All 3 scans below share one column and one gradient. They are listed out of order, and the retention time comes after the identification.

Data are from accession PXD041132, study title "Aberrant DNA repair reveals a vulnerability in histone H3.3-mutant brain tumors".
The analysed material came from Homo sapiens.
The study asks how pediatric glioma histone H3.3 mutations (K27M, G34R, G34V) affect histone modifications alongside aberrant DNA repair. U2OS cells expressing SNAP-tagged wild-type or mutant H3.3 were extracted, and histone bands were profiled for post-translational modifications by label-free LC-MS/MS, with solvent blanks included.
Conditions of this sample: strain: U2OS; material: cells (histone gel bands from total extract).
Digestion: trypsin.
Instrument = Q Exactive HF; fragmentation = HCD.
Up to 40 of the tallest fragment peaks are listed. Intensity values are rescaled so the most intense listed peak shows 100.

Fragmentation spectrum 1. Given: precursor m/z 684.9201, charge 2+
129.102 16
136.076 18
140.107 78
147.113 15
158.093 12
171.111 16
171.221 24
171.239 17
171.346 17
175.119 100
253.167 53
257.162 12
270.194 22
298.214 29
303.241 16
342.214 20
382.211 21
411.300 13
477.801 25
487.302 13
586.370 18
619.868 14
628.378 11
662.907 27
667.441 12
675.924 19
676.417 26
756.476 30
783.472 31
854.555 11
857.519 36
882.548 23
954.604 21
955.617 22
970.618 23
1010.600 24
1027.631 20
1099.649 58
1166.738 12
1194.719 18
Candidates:
1. IRELTAVVQK[Propionyl]R - fairly high
Interpreted peaks:
mz,ion
158.093,y1-NH3
175.119,y1
253.167,b2-NH3
270.194,b2
342.214,y2-NH3
382.211,b3-NH3
487.302,y3
586.370,y4
619.868,y10-NH3(2+)
628.378,y10(2+)
675.924,prec-H2O(2+)
676.417,prec-NH3(2+)
756.476,y6
783.472,b7
857.519,y7
882.548,b8
970.618,y8
1010.600,b9
1099.649,y9
1194.719,b10
RT (min): 47.0

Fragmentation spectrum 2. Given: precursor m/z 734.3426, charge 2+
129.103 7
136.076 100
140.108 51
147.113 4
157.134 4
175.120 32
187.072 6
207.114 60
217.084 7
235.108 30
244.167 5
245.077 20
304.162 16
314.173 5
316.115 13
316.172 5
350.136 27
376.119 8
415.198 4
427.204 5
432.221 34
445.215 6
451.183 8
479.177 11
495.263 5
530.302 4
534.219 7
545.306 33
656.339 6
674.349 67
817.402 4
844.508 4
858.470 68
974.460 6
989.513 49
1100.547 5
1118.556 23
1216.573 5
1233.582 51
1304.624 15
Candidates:
1. YADEMK[Propionyl]EIQER - fairly high
Interpreted peaks:
mz,ion
136.076,immonium Y
175.120,y1
187.072,AD internal
207.114,a2
217.084,DE-CO internal
235.108,b2
245.077,DE internal
304.162,y2
314.173,K[Propionyl]E internal
316.115,ADE internal
316.172,MK[Propionyl] internal
350.136,b3
376.119,DEM internal
415.198,y3-NH3
427.204,EMK[Propionyl]-H2O internal
432.221,y3
445.215,EMK[Propionyl] internal
451.183,a4
479.177,b4
495.263,y7(2+)
545.306,y4
656.339,y5-H2O
674.349,y5
858.470,y6
989.513,y7
1100.547,y8-H2O
1118.556,y8
1233.582,y9
1304.624,y10
RT (min): 45.6

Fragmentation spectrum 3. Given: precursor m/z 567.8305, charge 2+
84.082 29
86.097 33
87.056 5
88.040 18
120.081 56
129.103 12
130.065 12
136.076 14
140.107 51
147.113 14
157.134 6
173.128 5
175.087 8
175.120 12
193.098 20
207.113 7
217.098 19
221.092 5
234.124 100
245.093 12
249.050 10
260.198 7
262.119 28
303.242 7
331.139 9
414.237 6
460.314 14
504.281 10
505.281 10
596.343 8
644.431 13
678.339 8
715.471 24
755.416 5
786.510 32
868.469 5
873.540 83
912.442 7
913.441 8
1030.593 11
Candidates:
1. NFSAAK[Propionyl]SLLK - fairly high
Interpreted peaks:
mz,ion
84.082,immonium K-NH3
86.097,immonium L/I
87.056,a1
120.081,immonium F
129.103,y1-H2O
147.113,y1
234.124,a2
245.093,b2-NH3
260.198,y2
262.119,b2
331.139,b3-H2O
414.237,SAAK[Propionyl] internal
460.314,y4
644.431,y5
715.471,y6
786.510,y7
873.540,y8
RT (min): 55.0